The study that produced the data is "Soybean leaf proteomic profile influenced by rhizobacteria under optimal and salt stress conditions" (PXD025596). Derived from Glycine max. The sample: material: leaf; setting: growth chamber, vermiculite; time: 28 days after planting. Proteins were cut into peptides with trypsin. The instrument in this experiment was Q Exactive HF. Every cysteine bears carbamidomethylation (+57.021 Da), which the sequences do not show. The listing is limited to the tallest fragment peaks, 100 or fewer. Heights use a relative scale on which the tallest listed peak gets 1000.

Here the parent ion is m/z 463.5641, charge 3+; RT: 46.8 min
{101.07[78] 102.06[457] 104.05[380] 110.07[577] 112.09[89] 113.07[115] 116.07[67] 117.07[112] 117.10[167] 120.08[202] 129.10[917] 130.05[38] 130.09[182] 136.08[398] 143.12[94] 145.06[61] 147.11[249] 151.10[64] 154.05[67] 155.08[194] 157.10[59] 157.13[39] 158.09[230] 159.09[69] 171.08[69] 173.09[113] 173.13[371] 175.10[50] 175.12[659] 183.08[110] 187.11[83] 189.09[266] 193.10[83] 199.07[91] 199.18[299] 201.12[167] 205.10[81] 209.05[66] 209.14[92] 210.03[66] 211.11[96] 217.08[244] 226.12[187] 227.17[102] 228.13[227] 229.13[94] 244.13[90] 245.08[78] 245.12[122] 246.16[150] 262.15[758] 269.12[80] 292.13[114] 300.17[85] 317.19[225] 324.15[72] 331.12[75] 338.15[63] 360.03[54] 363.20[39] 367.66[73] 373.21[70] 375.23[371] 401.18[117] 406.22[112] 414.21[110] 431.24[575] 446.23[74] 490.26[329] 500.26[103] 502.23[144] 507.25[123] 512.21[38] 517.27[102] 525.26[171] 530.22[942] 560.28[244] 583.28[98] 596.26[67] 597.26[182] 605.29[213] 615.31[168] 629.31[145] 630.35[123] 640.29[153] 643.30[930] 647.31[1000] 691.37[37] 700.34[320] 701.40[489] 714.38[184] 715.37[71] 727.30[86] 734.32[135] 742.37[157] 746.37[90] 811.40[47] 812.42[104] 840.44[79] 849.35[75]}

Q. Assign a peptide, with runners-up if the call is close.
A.
#1 ERDELVSENAAR	99%

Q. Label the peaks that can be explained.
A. 102.06 a1 | 112.09 R-NH3 immonium | 158.09 y1-NH3 | 175.12 y1 | 229.13 y2-NH3 | 246.16 y2 | 269.12 b2-NH3 | 300.17 y3-NH3 | 317.19 y3 | 331.12 int(SEN) | 401.18 b3 | 414.21 y4-NH3 | 431.24 y4 | 502.23 a4 | 512.21 b4-H2O | 530.22 b4 | 560.28 y5 | 615.31 a5 | 629.31 y6-H2O | 643.30 b5 | 647.31 y6 | 714.38 a6 | 742.37 b6 | 746.37 y7 | 811.40 b7-H2O

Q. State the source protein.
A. Peroxisomal and mitochondrial division factor 2 (GLYMA_02G287000, I1JJ48), residues 29 to 40.